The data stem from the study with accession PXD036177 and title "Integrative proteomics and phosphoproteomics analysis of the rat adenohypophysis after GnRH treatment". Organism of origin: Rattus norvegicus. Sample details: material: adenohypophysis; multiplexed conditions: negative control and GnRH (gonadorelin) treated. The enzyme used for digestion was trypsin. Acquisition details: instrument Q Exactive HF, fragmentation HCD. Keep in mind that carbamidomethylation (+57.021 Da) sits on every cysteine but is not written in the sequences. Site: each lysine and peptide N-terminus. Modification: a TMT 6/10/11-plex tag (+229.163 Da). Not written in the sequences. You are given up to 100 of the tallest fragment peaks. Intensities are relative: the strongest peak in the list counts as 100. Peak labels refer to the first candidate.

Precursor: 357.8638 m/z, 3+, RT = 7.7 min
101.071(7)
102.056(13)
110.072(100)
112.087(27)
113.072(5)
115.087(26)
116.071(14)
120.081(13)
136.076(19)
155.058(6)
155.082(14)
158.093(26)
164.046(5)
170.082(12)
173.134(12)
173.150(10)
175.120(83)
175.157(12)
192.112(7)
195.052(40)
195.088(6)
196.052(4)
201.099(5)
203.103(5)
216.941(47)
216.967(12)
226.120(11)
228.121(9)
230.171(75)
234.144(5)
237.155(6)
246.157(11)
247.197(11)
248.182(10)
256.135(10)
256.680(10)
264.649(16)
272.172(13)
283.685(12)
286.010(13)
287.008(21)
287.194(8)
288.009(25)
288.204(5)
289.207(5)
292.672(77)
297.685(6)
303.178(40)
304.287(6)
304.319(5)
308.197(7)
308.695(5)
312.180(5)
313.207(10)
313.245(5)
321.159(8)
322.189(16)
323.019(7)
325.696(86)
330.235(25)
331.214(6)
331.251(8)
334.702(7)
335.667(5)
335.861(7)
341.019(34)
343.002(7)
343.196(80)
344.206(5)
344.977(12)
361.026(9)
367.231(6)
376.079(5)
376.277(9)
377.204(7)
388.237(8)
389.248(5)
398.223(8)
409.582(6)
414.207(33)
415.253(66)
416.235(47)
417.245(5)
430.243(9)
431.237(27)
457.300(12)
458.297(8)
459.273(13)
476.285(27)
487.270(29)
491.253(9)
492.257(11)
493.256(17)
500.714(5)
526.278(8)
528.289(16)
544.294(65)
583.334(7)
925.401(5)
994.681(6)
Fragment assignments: imm(Q) 101.07, imm(E) 102.06, imm(R-NH3) 112.09, y1-NH3 158.09, y1 175.12, internal-AGP 226.12, cleaved tag 230.17, y2 246.16, y5-NH3++ 256.14, y5++ 264.65, b1 287.19, y3 303.18, a2 388.24, b2-H2O 398.22, y4-NH3 414.21, b2 416.24, y4 431.24, a3 459.27, b3 487.27, b4-H2O 526.28, y5 528.29, b4 544.29
Best hit: GEAGPQGAR (very strong, 99%)
Chemical formula: C41[13C]4H75N14[15N]O15; Monoisotopic mass: 1070.5672 Da; Error: +2.2 ppm; Intensity explained: 33%; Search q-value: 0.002; Source protein: Collagen alpha-1(I) chain (Col1a1, P02454); Precursor neutral mass: 1070.570 Da; Stretches of unproven order: none